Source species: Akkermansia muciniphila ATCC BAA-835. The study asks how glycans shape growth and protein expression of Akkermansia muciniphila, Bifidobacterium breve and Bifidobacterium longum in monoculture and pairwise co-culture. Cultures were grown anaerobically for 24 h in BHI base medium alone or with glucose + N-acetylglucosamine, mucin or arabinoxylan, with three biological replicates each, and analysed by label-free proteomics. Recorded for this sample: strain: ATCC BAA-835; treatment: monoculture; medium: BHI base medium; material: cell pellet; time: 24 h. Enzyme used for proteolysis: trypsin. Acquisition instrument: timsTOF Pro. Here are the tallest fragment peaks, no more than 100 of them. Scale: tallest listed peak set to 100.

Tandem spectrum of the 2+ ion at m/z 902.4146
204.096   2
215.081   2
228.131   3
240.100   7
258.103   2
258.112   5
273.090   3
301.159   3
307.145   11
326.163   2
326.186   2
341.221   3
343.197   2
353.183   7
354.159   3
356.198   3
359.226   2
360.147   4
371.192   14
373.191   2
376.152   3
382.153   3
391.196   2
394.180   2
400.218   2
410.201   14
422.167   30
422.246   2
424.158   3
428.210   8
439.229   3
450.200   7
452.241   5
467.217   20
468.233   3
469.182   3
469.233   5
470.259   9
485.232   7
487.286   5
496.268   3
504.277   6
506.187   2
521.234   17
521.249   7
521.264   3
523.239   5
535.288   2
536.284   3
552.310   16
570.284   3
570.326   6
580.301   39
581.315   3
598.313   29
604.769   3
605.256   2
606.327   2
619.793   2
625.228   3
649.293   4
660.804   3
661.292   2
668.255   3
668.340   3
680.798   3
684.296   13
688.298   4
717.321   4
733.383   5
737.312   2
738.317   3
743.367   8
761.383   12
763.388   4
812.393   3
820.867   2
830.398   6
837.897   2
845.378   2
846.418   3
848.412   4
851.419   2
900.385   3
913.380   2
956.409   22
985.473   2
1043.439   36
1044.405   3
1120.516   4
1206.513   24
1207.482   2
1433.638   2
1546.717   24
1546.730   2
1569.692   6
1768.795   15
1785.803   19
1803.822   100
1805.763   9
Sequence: EQLGGLYSGNTYVDC[Carbamidomethyl]K
Assignment confidence: high
Calculated mass: 1802.8145 Da
Precursor mass error: +0.1 ppm
Cleavages seen: 12 of 15
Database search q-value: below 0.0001
Annotated peaks: 1803.822 parent+; 580.301 b6-H2O+; 1043.439 y9+; 422.167 y3+; 598.313 b6+; 1206.513 y10+; 1546.717 y14+; 956.409 y8+; 467.217 b5-H2O+; 521.234 y4+; 410.201 b4-H2O+; 371.192 b3+; 684.296 y5+; 761.383 b7+; 307.145 y2+; 428.210 b4+; 743.367 b7-H2O+; 353.183 b3-H2O+; 485.232 b5+; 240.100 b2-H2O+; 570.326 a6+; 830.398 b8-H2O+; 733.383 a7+; 258.112 b2+; 717.321 y13++; 360.147 internal SGNT; 1120.516 b11+; 848.412 b8+; 228.131 internal LGG; 837.897 y15++; 391.196 internal GGLY; 400.218 a4+; 343.197 a3+; 1433.638 y13+